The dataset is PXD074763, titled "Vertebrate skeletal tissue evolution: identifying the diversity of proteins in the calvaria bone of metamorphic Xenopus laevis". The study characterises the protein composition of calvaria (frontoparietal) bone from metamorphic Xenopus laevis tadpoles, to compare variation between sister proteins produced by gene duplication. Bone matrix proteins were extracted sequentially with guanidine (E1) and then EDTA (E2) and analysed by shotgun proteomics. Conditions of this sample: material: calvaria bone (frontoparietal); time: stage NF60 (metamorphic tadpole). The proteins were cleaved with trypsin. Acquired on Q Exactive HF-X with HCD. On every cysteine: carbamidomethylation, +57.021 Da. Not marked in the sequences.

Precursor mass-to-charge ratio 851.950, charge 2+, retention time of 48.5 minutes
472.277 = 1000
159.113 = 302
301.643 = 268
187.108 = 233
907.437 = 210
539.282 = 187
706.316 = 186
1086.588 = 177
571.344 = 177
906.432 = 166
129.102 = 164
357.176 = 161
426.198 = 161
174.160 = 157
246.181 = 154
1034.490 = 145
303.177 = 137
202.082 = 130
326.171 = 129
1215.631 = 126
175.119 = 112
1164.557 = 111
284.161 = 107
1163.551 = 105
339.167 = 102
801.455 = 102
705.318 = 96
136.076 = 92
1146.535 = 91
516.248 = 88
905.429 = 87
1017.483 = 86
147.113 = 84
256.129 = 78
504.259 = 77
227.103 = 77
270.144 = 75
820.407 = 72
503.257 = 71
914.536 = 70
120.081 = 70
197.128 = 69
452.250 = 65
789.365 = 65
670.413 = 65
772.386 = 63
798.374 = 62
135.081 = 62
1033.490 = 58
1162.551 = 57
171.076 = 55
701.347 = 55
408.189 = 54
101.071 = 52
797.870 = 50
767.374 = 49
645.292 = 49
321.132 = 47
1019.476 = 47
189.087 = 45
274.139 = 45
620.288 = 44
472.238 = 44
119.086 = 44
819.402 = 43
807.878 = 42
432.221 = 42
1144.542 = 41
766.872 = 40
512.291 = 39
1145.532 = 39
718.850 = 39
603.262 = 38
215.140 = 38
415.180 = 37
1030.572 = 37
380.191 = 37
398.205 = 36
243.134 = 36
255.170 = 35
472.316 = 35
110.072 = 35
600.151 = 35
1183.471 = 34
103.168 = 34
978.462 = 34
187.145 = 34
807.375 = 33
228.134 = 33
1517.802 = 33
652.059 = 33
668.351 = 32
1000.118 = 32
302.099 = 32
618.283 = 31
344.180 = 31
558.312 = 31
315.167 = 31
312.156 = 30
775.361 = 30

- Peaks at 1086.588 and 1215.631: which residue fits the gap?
  For a gap of 129.043, the match is glutamate (E), with residue mass 129.043.

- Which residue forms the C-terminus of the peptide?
  K (lysine).

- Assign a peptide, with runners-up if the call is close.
  1. SVSTLEGDIMVVPEVK (firm)

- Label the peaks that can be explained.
  129.102 -> y1-H2O+, 147.113 -> y1+, 159.113 -> a2+, 187.108 -> b2+, 246.181 -> y2+, 256.129 -> b3-H2O+, 274.139 -> b3+, 302.099 -> internal EGD, 326.171 -> internal VPE, 344.180 -> internal TLE, 357.176 -> b4-H2O+, 415.180 -> internal LEGD, 472.277 -> y4+, 571.344 -> y5+, 670.413 -> y6+, 789.365 -> b8+, 801.455 -> y7+, 914.536 -> y8+, 1033.490 -> b10+, 1086.588 -> y10+, 1215.631 -> y11+

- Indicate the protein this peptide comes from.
  Secreted frizzled-related protein 2 (sfrpx.S, A0A8J1MBY1), residues 241 to 256; number of other genes with the same peptide: 2.